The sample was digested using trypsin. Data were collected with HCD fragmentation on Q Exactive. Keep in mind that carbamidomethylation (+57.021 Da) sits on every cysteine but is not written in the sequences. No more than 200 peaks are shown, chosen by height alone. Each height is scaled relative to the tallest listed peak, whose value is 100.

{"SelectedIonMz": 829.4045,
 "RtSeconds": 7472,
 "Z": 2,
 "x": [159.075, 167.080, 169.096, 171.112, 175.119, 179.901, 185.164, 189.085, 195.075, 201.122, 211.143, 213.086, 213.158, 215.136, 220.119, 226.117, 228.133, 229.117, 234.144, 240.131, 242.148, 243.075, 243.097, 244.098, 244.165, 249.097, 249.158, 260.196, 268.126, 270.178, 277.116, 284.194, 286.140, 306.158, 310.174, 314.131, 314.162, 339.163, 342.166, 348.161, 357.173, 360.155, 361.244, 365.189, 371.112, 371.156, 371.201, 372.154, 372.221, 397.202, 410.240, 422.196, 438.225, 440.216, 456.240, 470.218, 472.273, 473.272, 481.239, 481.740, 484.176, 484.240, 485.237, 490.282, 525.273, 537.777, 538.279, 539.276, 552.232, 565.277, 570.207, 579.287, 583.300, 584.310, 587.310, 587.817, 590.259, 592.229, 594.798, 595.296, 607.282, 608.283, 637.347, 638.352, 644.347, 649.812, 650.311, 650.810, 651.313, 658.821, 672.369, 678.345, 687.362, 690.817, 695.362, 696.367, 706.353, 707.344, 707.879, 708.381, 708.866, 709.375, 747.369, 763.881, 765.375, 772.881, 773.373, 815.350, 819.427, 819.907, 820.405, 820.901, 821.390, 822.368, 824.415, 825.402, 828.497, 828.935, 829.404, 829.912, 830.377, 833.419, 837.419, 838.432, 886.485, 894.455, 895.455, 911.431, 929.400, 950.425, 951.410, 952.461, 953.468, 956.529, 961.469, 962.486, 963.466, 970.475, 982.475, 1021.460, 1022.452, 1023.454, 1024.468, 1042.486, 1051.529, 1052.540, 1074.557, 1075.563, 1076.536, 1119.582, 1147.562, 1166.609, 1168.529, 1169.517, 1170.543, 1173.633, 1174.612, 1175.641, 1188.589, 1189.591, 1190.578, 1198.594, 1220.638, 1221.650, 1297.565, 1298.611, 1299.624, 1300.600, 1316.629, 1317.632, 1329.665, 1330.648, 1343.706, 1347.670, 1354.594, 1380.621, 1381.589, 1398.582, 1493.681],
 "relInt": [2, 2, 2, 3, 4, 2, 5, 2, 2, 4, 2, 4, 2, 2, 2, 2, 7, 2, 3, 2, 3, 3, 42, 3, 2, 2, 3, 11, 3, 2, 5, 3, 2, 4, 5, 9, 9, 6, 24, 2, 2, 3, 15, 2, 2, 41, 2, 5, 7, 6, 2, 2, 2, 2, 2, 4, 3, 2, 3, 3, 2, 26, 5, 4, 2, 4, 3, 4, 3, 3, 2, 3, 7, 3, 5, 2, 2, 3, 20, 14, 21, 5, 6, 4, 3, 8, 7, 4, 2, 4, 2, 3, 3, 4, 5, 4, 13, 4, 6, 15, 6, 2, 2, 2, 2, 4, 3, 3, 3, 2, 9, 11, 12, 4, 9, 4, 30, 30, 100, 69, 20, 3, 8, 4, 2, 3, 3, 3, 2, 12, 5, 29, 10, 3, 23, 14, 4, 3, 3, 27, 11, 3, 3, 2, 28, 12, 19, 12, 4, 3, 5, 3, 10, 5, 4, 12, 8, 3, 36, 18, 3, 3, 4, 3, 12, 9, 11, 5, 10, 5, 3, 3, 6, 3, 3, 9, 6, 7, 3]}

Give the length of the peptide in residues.
A total of 14 residues.

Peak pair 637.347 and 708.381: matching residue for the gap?
The separation is 71.034, consistent with alanine (A) at residue mass 71.037.

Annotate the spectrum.
260.196	y2 +LK
361.244	y3 +T
490.282	y4 +E
637.347	y5 +F
708.381	y6 +A
837.419	y7 +E
952.461	y8 +D
1051.529	y9 +V
1188.589	y10 +H
594.798	y10^2+
1316.629	y11 +Q
658.821	y11^2+
772.881	y13^2+ +EV
243.097	b2 +[Acetyl]-AE
342.166	b3 +V
470.218	b4 +Q
607.282	b5 +H
706.353	b6 +V
821.390	b7 +D
950.425	b8 +E
1021.460	b9 +A
1168.529	b10 +F
1297.565	b11 +E
472.273	y4-H2O
819.427	y7-H2O
1298.611	y11-H2O
1299.624	y11-NH3
649.812	y11-H2O^2+
763.881	y13-H2O^2+
590.259	b5-NH3
1380.621	b12-H2O
1381.589	b12-NH3
690.817	b12-H2O^2+
1493.681	b13-H2O
579.287	a5
820.405	p-H2O^2+
820.901	p-NH3^2+
829.404	p^2+
201.122	EV-CO internal
215.136	TL internal
228.133	VQ internal
229.117	EV internal
277.116	FE internal
339.163	EVQ-H2O internal
357.173	EVQ internal
365.189	VQH internal
244.098	b2 isotope
595.296	y10^2+ isotope
608.283	b5 isotope
638.352	y5 isotope
650.311	y11-H2O^2+ isotope
650.810	y11-H2O^2+ 2nd isotope
651.313	y11-H2O^2+ 3rd isotope
829.912	p^2+ isotope
953.468	y8 isotope
1052.540	y9 isotope
1189.591	y10 isotope
1317.632	y11 isotope

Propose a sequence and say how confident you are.
[Acetyl]-AEVQHVDEAFETLK
Probability: 99%

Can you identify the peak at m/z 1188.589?
m/z 1188.589: y10, the last 10 residues (HVDEAFETLK), charge 1+.